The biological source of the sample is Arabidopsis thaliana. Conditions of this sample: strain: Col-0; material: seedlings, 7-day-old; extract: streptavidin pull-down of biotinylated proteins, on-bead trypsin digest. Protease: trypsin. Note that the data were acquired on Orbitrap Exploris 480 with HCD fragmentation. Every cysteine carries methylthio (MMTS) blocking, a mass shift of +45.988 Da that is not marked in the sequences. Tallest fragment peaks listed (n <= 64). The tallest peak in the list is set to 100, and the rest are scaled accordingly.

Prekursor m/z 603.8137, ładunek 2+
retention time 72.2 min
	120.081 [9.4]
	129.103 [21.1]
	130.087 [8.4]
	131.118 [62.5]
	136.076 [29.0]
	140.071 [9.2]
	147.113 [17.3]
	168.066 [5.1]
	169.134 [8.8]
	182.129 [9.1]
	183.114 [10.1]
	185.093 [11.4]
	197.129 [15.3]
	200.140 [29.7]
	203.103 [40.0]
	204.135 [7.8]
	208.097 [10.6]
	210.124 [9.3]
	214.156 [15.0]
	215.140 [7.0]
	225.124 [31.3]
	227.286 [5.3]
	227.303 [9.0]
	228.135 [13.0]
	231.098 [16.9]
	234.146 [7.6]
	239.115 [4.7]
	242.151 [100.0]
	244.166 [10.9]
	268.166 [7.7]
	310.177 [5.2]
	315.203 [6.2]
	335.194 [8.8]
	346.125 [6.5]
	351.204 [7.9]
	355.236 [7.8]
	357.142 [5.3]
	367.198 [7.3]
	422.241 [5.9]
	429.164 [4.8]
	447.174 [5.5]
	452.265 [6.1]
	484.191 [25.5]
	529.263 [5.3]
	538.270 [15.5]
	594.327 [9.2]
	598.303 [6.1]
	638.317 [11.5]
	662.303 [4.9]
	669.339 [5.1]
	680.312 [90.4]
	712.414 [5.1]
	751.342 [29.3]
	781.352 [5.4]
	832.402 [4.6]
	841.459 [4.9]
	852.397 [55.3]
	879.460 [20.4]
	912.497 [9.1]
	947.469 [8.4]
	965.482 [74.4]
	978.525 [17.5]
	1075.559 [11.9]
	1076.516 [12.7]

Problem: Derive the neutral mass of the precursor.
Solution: Applying (m/z − 1.00728) × 2 yields 1205.613 Da.

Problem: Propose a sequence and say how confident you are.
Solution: LQLTAPVCTSK
Match confidence: 0.99

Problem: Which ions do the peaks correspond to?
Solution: 147.113 [y1 +K], 234.146 [y2 +S], 335.194 [y3 +T], 484.191 [y4 +C], 680.312 [y6 +PV], 852.397 [y8 +TA], 965.482 [y9 +L], 242.151 [b2 +LQ], 355.236 [b3 +L], 129.103 [y1-18], 130.087 [y1-17], 662.303 [y6-18], 947.469 [y9-18], 1076.516 [y10-17], 538.270 [y10-18^2], 225.124 [b2-17], 214.156 [a2], 169.134 [int PV-28], 197.129 [int PV], 215.140 [int LT], 268.166 [int APV], 346.125 [int PVC], 447.174 [int PVCT]

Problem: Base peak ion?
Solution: The signal at m/z 242.151 is annotated b2: the first 2 residues (LQ), charge 1+.

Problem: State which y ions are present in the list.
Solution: y1, y2, y3, y4, y6, y8 and y9.